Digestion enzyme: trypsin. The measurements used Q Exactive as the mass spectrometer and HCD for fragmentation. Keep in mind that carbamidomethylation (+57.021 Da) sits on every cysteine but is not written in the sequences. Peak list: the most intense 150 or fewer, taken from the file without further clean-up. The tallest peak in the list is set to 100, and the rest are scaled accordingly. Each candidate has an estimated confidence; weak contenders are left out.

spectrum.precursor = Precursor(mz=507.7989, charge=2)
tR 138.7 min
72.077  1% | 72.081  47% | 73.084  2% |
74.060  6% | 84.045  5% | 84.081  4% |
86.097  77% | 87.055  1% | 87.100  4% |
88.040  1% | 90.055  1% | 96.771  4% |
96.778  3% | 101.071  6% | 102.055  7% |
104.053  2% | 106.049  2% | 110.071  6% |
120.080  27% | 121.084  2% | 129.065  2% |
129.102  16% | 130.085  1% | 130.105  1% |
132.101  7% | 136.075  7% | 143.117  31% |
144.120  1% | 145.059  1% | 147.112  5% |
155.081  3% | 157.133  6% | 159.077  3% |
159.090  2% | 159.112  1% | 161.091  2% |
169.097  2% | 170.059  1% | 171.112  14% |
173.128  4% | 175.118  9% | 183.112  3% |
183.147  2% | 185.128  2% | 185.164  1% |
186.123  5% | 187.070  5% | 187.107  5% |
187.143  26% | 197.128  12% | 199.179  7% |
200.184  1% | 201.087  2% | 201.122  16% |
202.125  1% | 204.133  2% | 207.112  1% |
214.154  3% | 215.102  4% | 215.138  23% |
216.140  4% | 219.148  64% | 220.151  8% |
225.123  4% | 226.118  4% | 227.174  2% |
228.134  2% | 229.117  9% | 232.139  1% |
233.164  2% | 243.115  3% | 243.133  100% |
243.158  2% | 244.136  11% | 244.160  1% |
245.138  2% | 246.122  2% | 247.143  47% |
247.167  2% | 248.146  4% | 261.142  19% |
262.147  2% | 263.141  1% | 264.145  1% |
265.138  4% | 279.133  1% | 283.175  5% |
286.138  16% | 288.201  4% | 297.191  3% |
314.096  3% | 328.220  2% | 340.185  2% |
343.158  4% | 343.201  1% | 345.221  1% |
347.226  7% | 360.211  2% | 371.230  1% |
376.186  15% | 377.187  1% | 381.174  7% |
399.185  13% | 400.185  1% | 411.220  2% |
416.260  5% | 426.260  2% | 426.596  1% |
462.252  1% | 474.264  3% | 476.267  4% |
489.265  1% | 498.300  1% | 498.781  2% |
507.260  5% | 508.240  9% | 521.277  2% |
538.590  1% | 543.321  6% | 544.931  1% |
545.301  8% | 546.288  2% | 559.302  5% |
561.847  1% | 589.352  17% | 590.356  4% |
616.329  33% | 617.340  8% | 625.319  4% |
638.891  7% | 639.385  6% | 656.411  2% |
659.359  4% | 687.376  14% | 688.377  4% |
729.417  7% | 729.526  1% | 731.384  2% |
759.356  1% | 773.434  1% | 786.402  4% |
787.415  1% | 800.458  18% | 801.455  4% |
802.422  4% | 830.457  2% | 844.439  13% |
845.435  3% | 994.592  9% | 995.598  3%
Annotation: y1 at 175.118, y2 at 232.139, y3 at 345.221, y4 at 416.260, y5 at 545.301, y6 at 616.329, y7 at 687.376, y8 at 800.458, b2 at 215.138, b3 at 328.220, b2-H2O at 197.128, a1 at 74.060, a2 at 187.143, internal AAEA at 343.158, imm E-H2O at 84.045, imm L/I at 86.097, imm E at 102.055, imm L/I 13C at 87.100, b2 13C at 216.140, y7 13C at 688.377, y8 13C at 801.455
Call: TLLAAEAIGR
Confidence in the match: 0.99
Runners-up: none found
Modifications: none
Chemical formula: C44H79N13O14
Calculated mass: 1013.5869 Da
Cleavages seen: 8 of 9
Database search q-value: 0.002
Observed mass: 1013.583 Da
Specificity: one end was not made by the enzyme